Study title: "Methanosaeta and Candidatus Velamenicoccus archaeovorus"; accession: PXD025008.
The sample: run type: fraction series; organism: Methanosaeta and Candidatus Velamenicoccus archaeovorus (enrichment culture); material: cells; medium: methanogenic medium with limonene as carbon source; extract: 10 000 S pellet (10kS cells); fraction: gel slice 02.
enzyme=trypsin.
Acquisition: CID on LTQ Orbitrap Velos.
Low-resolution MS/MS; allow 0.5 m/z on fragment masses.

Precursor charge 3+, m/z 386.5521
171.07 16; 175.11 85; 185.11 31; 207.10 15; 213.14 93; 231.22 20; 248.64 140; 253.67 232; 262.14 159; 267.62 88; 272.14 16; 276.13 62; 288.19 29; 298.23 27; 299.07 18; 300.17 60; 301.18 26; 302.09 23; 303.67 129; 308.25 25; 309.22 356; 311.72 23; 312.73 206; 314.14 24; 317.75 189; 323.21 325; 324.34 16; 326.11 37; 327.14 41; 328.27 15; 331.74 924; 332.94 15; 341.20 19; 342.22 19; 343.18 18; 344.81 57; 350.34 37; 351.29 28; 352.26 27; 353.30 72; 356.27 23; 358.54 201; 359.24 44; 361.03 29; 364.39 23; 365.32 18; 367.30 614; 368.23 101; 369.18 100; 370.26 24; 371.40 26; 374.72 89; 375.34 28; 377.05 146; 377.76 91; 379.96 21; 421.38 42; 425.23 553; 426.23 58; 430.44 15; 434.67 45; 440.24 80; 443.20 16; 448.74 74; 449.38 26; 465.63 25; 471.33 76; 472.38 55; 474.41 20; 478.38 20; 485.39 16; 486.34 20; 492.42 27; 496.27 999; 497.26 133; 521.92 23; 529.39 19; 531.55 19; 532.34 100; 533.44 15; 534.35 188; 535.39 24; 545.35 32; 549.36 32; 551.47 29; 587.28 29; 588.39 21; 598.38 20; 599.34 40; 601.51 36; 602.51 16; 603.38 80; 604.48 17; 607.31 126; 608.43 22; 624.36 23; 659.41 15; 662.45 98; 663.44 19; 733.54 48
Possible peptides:
  LHGLLQAYSR (firm, 99%)
Molecular formula: C52H84N16O14; Error: -0.7 ppm; Share of listed intensity explained: 55%; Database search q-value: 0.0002; Measured neutral mass: 1156.634 Da; Residues whose order the peaks leave open: L1-G3
Ion assignments: 496.27 (y4); 331.74 (b6++); 367.30 (b7++); 425.23 (y3); 312.73 (y5++); 534.35 (b5); 262.14 (y2); 248.64 (y4++); 497.26 (y4 13C); 303.67 (y5-H2O++); 607.31 (y5-NH3); 662.45 (b6); 213.14 (y3++); 267.62 (b5++); 175.11 (y1); 440.24 (b8-NH3++ or b8-H2O++); 426.23 (y3 13C); 733.54 (b7); 308.25 (b3); 535.39 (b5 13C); 624.36 (y5); 608.43 (y5-NH3 13C); 663.44 (b6 13C)